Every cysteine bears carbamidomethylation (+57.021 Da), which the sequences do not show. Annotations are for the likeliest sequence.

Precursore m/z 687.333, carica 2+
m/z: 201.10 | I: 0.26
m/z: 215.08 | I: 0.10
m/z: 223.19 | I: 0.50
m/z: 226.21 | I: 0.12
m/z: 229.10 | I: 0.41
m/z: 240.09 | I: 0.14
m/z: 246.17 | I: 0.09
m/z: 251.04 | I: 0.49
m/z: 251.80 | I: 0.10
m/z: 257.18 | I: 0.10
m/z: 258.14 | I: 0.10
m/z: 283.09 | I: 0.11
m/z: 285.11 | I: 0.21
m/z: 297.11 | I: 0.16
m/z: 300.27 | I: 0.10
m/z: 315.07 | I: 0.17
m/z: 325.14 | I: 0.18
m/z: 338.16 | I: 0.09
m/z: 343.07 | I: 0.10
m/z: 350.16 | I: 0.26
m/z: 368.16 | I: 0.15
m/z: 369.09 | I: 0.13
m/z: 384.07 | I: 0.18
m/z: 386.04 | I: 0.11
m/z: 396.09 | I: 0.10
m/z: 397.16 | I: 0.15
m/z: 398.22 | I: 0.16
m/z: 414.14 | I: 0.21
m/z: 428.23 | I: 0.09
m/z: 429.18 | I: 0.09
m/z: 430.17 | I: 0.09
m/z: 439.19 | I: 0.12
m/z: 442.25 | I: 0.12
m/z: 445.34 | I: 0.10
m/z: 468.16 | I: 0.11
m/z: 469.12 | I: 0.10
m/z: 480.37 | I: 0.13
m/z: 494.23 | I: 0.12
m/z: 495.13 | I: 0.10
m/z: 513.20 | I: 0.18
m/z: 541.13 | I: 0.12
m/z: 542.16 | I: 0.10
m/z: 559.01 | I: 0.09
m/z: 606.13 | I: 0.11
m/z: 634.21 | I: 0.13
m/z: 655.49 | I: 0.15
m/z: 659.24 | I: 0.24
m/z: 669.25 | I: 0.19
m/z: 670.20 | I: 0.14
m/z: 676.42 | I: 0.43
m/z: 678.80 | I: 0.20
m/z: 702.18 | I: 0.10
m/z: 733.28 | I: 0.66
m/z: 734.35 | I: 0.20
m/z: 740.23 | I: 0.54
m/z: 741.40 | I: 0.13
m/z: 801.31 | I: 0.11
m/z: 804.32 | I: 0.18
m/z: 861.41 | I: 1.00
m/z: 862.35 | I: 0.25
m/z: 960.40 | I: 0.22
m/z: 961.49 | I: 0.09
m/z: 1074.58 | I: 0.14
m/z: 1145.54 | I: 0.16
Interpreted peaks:
246.17 y(2) +VK
480.37 y(4) +SM[Oxidation]
740.23 y(6) +PY
251.04 b(2) +SY
350.16 b(3) +V
634.21 b(5) +FH
229.10 y(2)-NH3
223.19 a(2)
741.40 y(6) isotope
Call: SYVFHPYSM[Oxidation]VK - 99%
Modified residues: oxidation on M9
Molecular formula: C65H92N14O17S
Monoisotopic mass: 1372.6486 Da
Matched intensity: 22%
Bonds covered: 5 of 10
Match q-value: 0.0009
From protein: Peptide chain release factor 2 (prfB, P28367)
Protein's organism: Bacillus subtilis
Stretches of unproven order: S1-Y2, F4-H5, P6-Y7, S8-M9, V10-K11

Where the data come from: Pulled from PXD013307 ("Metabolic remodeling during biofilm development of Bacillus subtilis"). The sample originates from Bacillus subtilis subsp. subtilis NCIB 3610 = ATCC 6051 = DSM 10. Recorded for this sample: strain: NCIB 3610; material: pellicle biofilm cells; time: 28 h. Digestion protease: trypsin. Fragmentation by HCD. Fragment tolerance: 0.5 m/z.